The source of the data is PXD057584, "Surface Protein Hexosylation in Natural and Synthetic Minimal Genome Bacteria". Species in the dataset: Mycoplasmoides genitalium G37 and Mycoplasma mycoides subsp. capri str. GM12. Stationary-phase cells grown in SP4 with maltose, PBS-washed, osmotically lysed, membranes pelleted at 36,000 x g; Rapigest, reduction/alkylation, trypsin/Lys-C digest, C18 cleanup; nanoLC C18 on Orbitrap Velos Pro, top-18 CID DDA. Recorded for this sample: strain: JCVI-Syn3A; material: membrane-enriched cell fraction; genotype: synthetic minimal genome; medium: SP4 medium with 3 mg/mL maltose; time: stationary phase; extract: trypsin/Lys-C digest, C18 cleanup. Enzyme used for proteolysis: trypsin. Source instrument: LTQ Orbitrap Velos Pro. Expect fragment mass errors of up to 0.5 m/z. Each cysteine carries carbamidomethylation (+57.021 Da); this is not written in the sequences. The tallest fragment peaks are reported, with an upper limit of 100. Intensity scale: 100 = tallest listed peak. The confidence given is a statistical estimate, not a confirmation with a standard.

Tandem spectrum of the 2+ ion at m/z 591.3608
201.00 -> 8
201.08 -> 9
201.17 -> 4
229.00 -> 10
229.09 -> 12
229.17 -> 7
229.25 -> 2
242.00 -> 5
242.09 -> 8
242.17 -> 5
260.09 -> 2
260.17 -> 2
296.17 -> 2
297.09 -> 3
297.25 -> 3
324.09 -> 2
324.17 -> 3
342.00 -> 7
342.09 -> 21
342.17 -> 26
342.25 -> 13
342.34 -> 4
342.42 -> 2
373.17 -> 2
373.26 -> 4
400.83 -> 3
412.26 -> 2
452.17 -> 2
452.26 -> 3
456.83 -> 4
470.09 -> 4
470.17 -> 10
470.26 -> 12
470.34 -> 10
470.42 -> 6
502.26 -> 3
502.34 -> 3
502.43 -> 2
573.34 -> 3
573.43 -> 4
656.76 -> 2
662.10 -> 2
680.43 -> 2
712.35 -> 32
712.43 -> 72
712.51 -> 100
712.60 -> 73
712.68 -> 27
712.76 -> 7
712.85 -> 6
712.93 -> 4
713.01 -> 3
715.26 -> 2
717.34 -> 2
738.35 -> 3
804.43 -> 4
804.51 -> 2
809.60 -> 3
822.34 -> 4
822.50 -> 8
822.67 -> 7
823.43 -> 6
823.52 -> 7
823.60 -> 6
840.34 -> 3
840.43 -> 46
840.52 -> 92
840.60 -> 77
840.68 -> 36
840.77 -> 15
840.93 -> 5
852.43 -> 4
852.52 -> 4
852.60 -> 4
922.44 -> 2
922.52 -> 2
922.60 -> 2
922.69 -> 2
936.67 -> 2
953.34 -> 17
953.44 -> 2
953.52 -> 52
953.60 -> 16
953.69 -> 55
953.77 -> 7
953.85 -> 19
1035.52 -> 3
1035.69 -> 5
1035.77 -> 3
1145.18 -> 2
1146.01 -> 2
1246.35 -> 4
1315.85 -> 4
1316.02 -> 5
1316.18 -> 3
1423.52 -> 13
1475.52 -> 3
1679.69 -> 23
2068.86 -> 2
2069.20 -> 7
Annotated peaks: y2 +LK 260.17, y3 +I 373.26, y4 +E 502.34, y6 +PL 712.51, y7 +Q 840.52, y8 +I 953.69, b2 +DL 229.09, b3 +I 342.17, b4 +Q 470.26, b6 +PL 680.43, b7 +E 809.60, b8 +I 922.44, b9 +L 1035.69, y2-H2O 242.09, y7-H2O 822.50, y8-NH3 936.67, b3-H2O 324.17, b4-H2O 452.26, a2 201.08
Peptide candidates: {"DLIQPLEILK": 0.99}
Mods: none
Calculated mass: 1180.7067 Da
Error: +0.3 ppm
Matched intensity: 30%
Observed mass: 1180.707 Da